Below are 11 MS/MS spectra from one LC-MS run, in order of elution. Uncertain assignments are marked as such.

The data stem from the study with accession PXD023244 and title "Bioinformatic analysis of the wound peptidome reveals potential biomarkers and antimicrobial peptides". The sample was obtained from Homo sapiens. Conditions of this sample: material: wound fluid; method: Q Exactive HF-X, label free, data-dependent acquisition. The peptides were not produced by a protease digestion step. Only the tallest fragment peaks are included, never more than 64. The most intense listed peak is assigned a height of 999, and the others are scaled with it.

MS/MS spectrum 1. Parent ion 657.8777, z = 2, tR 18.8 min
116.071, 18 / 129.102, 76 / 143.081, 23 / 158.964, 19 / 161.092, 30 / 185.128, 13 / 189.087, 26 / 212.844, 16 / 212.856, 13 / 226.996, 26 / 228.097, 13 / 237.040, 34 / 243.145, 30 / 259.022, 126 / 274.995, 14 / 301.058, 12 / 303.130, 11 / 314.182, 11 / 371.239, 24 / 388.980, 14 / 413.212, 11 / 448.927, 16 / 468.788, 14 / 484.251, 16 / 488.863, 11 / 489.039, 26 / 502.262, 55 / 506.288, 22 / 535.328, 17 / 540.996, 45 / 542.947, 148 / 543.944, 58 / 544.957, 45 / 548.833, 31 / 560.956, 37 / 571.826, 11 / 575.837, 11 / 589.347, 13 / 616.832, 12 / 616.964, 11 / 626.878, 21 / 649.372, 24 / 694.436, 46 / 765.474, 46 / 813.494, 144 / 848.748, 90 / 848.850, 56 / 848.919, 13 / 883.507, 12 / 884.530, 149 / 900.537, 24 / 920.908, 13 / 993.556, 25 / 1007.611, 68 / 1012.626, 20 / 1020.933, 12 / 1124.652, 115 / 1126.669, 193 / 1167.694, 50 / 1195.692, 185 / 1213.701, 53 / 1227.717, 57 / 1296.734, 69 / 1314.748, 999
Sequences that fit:
#1 STGGKAPRKQLAT (prob. 99%)
Peak assignments: 813.494 (y7), 884.530 (y8), 1012.626 (y9), 535.328 (y10++), 1126.669 (y11), 1227.717 (y12), 189.087 (b2), 303.130 (b4), 502.262 (b6), 883.507 (b9), 506.288 (b10++), 1124.652 (b11), 1195.692 (b12), 228.097 (b3-H2O), 413.212 (b5-H2O), 484.251 (b6-H2O), 993.556 (b10-H2O), 589.347 (b12-H2O++), 161.092 (a2), 1167.694 (a12), 1314.748 (prec), 243.145 (internal GGK), 314.182 (internal GGKA), 694.436 (internal PRKQLA)

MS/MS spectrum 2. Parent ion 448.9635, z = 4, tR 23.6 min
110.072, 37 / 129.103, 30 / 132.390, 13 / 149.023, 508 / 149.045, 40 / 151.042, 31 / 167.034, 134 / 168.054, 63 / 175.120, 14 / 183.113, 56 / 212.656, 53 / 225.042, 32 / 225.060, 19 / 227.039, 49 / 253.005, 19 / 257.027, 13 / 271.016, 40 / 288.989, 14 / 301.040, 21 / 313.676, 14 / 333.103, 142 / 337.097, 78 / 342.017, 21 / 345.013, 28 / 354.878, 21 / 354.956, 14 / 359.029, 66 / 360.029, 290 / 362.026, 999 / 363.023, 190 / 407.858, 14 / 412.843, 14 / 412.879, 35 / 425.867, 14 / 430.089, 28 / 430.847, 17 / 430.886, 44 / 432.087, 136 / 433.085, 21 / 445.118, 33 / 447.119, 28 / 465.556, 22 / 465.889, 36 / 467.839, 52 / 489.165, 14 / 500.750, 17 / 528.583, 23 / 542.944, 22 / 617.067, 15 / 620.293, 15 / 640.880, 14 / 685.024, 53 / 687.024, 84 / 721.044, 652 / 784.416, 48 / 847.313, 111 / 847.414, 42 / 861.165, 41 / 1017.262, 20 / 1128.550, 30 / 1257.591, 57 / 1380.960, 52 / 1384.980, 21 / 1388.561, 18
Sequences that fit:
#1 [-17.0265]-QVSTHEQSESAHGRTR (prob. 90%)
Peak assignments: 175.120 (y1), 313.676 (y5++), 784.416 (y7), 500.750 (y9++), 1128.550 (y10), 1257.591 (y11), 465.556 (y12+++), 620.293 (y11-H2O++), 183.113 (a2), 110.072 (imm H), 465.889 (y12+++ iso1)

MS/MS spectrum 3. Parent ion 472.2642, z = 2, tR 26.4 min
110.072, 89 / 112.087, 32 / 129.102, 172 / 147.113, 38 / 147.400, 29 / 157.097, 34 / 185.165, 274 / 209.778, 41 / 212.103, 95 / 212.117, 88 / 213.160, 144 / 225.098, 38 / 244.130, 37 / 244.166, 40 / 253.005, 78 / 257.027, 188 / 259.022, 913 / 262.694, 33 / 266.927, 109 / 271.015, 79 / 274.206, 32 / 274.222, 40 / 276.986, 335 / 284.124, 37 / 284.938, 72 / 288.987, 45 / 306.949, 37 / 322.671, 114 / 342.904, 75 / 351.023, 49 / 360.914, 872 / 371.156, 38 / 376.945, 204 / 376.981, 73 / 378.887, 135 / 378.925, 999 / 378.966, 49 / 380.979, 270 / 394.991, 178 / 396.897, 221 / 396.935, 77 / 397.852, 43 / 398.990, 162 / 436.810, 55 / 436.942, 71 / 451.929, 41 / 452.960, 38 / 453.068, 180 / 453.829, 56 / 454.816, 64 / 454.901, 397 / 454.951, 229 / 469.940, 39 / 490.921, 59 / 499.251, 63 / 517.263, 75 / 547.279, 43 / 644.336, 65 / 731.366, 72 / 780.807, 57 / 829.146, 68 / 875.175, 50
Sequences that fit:
#1 LVSGLGLGGGGG (prob. 60%)
#2 something else (prob. 40%)
Peak assignments: 644.336 (y9), 731.366 (y10), 213.160 (b2), 185.165 (a2)

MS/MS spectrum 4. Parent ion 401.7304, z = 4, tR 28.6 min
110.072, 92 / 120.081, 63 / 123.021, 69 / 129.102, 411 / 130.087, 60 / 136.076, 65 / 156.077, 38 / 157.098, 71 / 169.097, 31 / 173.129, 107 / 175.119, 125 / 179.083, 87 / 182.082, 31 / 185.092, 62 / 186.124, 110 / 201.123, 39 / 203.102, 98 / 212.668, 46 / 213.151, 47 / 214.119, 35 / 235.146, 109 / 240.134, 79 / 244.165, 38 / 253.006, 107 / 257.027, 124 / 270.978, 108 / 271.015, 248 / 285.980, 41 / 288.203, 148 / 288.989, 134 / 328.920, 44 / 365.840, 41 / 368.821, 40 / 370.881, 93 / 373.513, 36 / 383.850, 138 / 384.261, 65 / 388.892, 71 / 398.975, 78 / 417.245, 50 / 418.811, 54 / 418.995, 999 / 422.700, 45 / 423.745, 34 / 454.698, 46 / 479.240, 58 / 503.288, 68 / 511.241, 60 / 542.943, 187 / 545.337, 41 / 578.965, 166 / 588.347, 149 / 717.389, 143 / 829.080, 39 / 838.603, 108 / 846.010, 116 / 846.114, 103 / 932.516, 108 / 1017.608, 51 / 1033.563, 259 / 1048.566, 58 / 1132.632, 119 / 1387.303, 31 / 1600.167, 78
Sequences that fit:
#1 TEKLVTSKGDKELR (prob. 99%)
Peak assignments: 175.119 (y1), 288.203 (y2), 417.245 (y3), 545.337 (y4), 717.389 (y6), 932.516 (y8), 1033.563 (y9), 1132.632 (y10), 203.102 (a2)

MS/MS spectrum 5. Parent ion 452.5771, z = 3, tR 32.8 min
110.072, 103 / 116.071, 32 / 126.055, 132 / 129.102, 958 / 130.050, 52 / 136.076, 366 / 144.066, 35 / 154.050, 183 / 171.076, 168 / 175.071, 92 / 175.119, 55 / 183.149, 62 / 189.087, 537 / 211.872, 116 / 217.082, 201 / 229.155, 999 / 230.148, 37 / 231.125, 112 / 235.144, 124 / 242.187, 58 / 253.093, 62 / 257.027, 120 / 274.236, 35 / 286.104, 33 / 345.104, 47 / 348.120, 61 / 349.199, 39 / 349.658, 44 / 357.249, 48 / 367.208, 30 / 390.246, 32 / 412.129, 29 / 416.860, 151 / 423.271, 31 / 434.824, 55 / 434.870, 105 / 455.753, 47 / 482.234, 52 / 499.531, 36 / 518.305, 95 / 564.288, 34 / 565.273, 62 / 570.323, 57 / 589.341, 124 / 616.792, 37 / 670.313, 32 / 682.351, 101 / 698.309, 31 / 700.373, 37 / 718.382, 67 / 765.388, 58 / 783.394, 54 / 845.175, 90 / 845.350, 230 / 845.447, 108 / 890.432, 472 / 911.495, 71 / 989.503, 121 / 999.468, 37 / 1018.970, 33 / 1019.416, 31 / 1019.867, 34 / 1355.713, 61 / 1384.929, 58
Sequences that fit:
#1 SETKHDTSLKPI (prob. 90%)
Peak assignments: 229.155 (y2), 357.249 (y3), 455.753 (y8++), 570.323 (y10++), 217.082 (b2), 698.309 (b6), 349.658 (b6++), 999.468 (b9), 564.288 (b10++), 565.273 (b5-H2O), 189.087 (a2), 670.313 (a6), 1355.713 (prec), 349.199 (internal TKH-H2O), 367.208 (internal TKH), 482.234 (internal TKHD), 110.072 (imm H)

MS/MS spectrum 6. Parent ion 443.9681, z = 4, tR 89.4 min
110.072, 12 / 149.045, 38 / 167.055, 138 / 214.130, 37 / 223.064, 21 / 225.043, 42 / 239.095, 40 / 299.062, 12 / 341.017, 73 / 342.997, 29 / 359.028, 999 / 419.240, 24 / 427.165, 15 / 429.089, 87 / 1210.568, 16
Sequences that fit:
#1 PGPPDVPDHAAYHPFR (prob. 60%)
#2 something else (prob. 40%)
Peak assignments: 419.240 (y3), 1210.568 (y10), 110.072 (imm H)

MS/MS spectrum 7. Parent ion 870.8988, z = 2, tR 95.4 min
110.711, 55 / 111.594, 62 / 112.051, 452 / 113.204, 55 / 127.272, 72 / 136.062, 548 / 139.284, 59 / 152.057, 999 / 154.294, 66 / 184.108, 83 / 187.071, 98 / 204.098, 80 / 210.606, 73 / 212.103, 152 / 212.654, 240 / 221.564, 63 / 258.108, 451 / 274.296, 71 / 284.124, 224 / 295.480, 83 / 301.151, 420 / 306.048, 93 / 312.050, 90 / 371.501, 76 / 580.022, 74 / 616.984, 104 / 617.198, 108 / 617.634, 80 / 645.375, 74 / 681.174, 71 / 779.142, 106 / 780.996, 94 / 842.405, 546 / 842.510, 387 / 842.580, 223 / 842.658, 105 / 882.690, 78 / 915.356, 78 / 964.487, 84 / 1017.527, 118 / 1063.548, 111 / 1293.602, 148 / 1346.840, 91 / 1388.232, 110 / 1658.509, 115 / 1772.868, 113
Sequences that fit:
#1 ADALTNAVAHVDDM[+15.9949]PNA (prob. 90%)
Peak assignments: 204.098 (y2), 301.151 (y3), 187.071 (b2), 258.108 (b3), 964.487 (b10), 1063.548 (b11), 1293.602 (b13), 284.124 (y3-NH3)

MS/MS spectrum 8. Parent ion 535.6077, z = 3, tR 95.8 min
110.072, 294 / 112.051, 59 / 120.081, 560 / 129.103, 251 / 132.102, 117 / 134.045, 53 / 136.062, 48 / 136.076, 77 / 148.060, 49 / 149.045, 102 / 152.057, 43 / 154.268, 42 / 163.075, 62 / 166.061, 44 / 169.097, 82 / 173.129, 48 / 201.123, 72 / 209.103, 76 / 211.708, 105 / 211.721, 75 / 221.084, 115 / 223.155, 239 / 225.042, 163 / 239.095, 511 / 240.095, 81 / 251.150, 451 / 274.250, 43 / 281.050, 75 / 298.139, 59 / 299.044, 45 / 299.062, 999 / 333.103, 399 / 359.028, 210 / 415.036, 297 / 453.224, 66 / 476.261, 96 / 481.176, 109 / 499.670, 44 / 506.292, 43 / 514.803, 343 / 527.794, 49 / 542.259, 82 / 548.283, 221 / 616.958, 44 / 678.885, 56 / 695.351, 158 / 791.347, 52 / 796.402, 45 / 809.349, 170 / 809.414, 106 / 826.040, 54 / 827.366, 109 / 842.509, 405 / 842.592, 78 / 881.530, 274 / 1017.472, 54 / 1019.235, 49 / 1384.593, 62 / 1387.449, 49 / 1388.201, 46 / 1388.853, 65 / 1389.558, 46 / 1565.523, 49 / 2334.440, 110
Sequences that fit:
#1 HLPAEFTPAVHASLD (prob. 90%)
Peak assignments: 134.045 (y1), 542.259 (y5), 809.414 (y8), 251.150 (b2), 548.283 (b5), 695.351 (b6), 796.402 (b7), 223.155 (a2), 298.139 (internal PAE), 476.261 (internal PAVHA), 110.072 (imm H), 120.081 (imm F)

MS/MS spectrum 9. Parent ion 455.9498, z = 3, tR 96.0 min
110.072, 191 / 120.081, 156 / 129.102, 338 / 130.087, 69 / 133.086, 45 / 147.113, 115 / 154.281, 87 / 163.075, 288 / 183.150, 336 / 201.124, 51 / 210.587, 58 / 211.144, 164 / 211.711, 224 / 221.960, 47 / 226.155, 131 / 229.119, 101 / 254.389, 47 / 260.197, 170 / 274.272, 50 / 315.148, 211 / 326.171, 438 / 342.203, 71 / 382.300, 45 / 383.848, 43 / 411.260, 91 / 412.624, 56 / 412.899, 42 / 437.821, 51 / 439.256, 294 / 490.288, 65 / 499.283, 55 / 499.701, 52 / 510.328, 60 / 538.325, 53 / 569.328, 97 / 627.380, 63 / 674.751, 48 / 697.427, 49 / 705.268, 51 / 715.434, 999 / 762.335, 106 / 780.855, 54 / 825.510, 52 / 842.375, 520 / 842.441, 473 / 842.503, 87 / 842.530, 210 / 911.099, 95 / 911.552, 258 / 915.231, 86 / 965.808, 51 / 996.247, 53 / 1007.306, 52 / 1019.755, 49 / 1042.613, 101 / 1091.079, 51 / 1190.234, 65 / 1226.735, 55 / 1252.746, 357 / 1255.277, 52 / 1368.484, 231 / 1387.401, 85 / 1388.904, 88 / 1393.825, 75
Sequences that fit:
#1 IPLDLVPKTEIK (prob. 99%)
Peak assignments: 147.113 (y1), 260.197 (y2), 490.288 (y4), 715.434 (y6), 1042.613 (y9), 1252.746 (y11), 211.144 (b2), 439.256 (b4), 129.102 (y1-H2O), 130.087 (y1-NH3), 697.427 (y6-H2O), 183.150 (a2), 411.260 (a4), 326.171 (internal PLD), 342.203 (internal LDL), 538.325 (internal PLDLV), 569.328 (internal PKTEI)

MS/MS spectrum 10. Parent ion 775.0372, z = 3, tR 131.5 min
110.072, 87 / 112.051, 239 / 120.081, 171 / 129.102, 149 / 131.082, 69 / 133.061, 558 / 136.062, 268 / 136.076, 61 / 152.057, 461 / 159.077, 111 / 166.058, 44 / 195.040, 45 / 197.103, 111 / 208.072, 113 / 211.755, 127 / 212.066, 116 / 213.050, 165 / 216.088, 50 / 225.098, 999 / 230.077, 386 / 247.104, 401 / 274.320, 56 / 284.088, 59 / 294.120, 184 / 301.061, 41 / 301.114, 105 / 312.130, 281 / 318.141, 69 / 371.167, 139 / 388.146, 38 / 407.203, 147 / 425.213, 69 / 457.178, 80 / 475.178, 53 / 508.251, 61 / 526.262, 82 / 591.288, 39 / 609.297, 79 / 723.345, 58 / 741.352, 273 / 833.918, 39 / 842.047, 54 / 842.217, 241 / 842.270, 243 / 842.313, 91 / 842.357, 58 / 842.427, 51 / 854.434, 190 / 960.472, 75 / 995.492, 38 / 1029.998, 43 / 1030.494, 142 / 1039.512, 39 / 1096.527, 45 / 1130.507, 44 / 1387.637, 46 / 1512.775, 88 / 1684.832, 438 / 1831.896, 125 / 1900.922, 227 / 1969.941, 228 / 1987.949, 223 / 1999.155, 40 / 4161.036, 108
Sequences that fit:
#1 SHSLTTNIM[+15.9949]EILRGDFSSANN (prob. 99%)
Peak assignments: 133.061 (y1), 247.104 (y2), 318.141 (y3), 225.098 (b2), 312.130 (b3), 425.213 (b4), 526.262 (b5), 741.352 (b7), 854.434 (b8), 1130.507 (b10), 1512.775 (b13), 1684.832 (b15), 1831.896 (b16), 230.077 (y2-NH3), 301.114 (y3-NH3), 388.146 (y4-NH3), 475.178 (y5-NH3), 294.120 (b3-H2O), 407.203 (b4-H2O), 508.251 (b5-H2O), 609.297 (b6-H2O), 723.345 (b7-H2O), 833.918 (b15-H2O++), 1900.922 (b17-H2O), 1987.949 (b18-H2O), 1029.998 (b19-H2O++), 1030.494 (b19-NH3++), 197.103 (a2), 131.082 (internal SA-CO), 159.077 (internal SA), 110.072 (imm H), 120.081 (imm F)

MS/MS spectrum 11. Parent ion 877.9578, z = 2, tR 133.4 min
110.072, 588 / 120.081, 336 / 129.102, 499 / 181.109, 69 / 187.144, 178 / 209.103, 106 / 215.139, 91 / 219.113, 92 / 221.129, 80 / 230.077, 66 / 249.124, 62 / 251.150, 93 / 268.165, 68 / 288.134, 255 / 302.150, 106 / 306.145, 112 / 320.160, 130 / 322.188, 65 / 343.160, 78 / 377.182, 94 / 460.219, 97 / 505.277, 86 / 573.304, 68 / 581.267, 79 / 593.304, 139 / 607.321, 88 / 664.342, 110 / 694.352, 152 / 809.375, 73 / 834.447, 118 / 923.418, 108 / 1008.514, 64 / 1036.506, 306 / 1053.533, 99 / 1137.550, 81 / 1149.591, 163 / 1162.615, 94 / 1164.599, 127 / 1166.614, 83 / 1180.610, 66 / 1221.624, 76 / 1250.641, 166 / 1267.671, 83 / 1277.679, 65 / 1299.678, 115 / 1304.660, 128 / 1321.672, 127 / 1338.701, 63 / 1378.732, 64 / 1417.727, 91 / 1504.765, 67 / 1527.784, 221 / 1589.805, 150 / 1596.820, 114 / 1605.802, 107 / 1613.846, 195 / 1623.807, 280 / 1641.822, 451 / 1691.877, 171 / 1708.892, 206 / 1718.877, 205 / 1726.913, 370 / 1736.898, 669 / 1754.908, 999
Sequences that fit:
#1 LGDGLHNLTDGLAIGAAF (prob. 90%)
Peak assignments: 834.447 (y9), 1162.615 (y12), 1299.678 (y13), 1641.822 (y17), 343.160 (b4), 593.304 (b6), 1036.506 (b10), 1589.805 (b17), 219.113 (y2-H2O), 1623.807 (y17-H2O), 1008.514 (a10), 1754.908 (prec), 230.077 (internal GDG), 110.072 (imm H), 120.081 (imm F)